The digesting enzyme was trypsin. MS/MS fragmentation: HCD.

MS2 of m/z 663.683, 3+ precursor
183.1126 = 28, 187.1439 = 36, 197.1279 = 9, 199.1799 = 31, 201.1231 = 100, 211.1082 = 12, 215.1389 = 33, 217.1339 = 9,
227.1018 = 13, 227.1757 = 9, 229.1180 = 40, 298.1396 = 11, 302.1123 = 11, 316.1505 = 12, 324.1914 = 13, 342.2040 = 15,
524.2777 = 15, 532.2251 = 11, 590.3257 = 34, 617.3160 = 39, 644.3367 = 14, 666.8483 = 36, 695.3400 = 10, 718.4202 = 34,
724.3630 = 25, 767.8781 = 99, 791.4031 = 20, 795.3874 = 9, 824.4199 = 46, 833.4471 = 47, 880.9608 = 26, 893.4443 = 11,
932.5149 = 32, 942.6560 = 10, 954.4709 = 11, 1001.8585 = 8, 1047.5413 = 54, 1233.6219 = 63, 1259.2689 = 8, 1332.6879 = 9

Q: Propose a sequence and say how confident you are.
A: EVLLSDVWDVDKSINTR [99%]

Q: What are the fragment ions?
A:
  199.1799 LL-CO internal
  201.1231 a2
  211.1082 b2-H2O
  227.1757 LL internal
  229.1180 b2
  298.1396 LSD-H2O internal
  302.1123 WD internal
  316.1505 LSD internal
  324.1914 b3-H2O
  342.2040 b3
  524.2777 y9 2+
  590.3257 y5
  617.3160 y10 2+
  666.8483 y11 2+
  718.4202 y6
  724.3630 y12 2+
  767.8781 y13 2+
  824.4199 y14 2+
  833.4471 y7
  880.9608 y15 2+
  932.5149 y8
  1047.5413 y9
  1233.6219 y10
  1332.6879 y11